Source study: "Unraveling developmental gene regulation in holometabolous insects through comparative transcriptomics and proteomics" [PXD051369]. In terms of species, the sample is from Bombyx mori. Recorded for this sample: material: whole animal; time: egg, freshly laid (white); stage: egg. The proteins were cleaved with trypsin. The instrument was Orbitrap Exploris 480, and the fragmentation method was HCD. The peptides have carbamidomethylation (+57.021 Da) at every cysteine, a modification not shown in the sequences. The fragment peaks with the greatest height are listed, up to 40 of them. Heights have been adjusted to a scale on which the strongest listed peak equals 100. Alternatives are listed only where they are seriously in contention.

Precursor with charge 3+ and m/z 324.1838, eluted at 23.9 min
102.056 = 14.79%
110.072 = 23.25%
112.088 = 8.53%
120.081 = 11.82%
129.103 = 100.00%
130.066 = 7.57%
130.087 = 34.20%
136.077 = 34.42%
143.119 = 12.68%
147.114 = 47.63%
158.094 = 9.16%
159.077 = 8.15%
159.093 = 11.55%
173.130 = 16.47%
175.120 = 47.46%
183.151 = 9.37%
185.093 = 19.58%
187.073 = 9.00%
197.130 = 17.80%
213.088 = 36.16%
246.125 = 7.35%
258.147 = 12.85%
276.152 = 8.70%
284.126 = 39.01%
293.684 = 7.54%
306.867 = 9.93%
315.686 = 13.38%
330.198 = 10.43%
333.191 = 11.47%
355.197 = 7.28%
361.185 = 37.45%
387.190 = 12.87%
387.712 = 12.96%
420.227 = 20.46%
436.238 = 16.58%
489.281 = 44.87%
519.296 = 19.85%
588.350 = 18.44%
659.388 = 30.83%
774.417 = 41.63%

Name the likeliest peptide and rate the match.
  VPDAVKGER - 99%

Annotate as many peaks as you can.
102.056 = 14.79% E immonium
110.072 = 23.25% ?
112.088 = 8.53% R-NH3 immonium
120.081 = 11.82% ?
129.103 = 100.00% ?
130.066 = 7.57% ?
130.087 = 34.20% ?
136.077 = 34.42% ?
143.119 = 12.68% ?
147.114 = 47.63% ?
158.094 = 9.16% y1-NH3
159.077 = 8.15% ?
159.093 = 11.55% ?
173.130 = 16.47% ?
175.120 = 47.46% y1
183.151 = 9.37% ?
185.093 = 19.58% ?
187.073 = 9.00% ?
197.130 = 17.80% b2
213.088 = 36.16% ?
246.125 = 7.35% ?
258.147 = 12.85% ?
276.152 = 8.70% ?
284.126 = 39.01% internal PDA
293.684 = 7.54% ?
306.867 = 9.93% ?
315.686 = 13.38% ?
330.198 = 10.43% y6^2
333.191 = 11.47% ?
355.197 = 7.28% ?
361.185 = 37.45% y3
387.190 = 12.87% ?
387.712 = 12.96% y7^2
420.227 = 20.46% ?
436.238 = 16.58% y8^2
489.281 = 44.87% y4
519.296 = 19.85% ?
588.350 = 18.44% y5
659.388 = 30.83% y6
774.417 = 41.63% y7

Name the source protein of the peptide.
Heat shock protein 22.6 (Hsp22.6, B9VTS8), residues 147 to 155; number of other genes with the same peptide: 3.